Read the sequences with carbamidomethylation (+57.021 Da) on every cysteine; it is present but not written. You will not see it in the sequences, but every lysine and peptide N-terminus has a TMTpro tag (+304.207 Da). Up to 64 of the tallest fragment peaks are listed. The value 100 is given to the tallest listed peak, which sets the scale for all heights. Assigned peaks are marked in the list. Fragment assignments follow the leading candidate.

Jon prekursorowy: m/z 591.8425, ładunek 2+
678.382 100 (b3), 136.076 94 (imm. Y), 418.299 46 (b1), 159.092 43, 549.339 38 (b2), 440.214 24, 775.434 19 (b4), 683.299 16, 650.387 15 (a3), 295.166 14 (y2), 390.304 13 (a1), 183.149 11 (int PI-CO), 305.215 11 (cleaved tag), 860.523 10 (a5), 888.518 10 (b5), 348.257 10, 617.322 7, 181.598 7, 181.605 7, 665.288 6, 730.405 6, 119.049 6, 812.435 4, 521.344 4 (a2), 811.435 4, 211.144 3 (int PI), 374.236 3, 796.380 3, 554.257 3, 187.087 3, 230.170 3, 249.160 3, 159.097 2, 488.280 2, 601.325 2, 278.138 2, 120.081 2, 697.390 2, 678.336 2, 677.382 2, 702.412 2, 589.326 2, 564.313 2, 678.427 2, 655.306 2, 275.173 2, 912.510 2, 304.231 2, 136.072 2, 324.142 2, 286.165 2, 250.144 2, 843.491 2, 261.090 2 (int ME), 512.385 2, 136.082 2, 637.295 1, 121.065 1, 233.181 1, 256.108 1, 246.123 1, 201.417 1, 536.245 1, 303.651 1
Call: LMEPIYL - 85%
Molecular formula: C50[13C]7H92N8[15N]2O14S; Calculated monoisotopic mass: 1181.6691 Da; Precursor mass error: +1.2 ppm; Cleavages seen: 5 of 6; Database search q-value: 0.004; Protein: Elongation factor 2 (Eef2, P58252); Position in protein: 740-746; Cleavage: one end was not made by the enzyme

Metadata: This one is from Mus musculus. Sample details: multiplex: pooled TMTpro-16plex channels of mixed experimental conditions. Digestion was done with trypsin. Mass spectrometer: Orbitrap Eclipse. Fragmentation method: HCD.